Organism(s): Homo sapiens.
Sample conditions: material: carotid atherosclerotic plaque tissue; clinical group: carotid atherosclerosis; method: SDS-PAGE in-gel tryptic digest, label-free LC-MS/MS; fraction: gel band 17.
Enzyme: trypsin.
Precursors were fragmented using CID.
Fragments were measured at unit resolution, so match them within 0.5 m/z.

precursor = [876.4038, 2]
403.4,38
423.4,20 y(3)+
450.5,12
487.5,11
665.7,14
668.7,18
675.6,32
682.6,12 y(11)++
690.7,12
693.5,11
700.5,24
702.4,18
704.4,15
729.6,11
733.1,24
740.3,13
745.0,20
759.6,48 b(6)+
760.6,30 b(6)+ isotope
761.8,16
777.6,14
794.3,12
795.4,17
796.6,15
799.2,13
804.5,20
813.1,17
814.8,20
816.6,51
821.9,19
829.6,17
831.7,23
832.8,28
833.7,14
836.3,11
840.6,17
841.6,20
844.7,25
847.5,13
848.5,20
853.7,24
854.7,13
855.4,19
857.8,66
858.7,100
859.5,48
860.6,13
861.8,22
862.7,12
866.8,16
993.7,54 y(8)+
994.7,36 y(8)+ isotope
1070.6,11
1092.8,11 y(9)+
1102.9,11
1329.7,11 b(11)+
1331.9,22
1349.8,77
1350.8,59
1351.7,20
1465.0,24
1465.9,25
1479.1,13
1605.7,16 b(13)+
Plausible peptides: {"C(+57.02)LDPC(+71.04)VISQEIM(+15.99)EK": "low, 40%"}